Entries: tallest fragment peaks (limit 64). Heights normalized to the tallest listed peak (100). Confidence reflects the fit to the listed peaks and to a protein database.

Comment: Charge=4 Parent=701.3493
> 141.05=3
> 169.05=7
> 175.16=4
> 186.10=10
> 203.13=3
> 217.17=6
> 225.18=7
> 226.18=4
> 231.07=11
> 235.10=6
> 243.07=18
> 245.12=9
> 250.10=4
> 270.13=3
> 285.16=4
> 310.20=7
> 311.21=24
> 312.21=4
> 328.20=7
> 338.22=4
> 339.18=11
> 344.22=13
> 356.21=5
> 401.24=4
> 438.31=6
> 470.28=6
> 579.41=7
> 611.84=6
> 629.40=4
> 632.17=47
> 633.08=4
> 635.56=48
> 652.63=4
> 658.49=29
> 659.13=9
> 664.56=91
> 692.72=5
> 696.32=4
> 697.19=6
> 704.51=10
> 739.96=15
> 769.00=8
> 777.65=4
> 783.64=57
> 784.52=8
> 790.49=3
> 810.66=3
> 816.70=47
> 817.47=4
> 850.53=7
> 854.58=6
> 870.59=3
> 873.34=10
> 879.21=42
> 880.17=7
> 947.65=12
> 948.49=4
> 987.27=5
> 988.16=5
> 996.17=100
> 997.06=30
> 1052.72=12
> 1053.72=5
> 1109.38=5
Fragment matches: 996.17 -> y18++; 664.56 -> y18+++; 783.64 -> y21+++; 632.17 -> y17+++; 816.70 -> y22+++; 879.21 -> y16++; 658.49 -> y18-H2O+++; 243.07 -> b3; 739.96 -> y20+++; 947.65 -> y17++; 1052.72 -> y19++; 339.18 -> b4-NH3; 873.34 -> y24+++; 704.51 -> y13++; 186.10 -> b2; 769.00 -> y14++; 169.05 -> b2-NH3; 850.53 -> y15++; 225.18 -> b3-H2O; 438.31 -> b5-NH3; 611.84 -> y11++; 356.21 -> b4; 175.16 -> y1; 338.22 -> b4-H2O; 401.24 -> y3
Best hit: ANGLVMLLPHGYEGQGPEHSSARPER, 0.99
Elemental formula: C120H188N38O38S
Calculated mass: 2801.3667 Da
Mass error: +0.5 ppm
Share of listed intensity explained: 66%
Bond coverage: 15 of 25
Neutral mass: 2801.368 Da
Order not fixed by the main ion series: A1-N2, G14-Q15, G16-R23, P24-E25

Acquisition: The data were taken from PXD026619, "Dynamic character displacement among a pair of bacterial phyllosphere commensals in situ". The study's record names Rhizobium sp. Leaf68 and Sphingomonas sp. Leaf257. Proteolysis was carried out with trypsin. Instrument = Orbitrap Fusion; fragmentation = HCD. Low-resolution MS/MS; allow 0.5 m/z on fragment masses.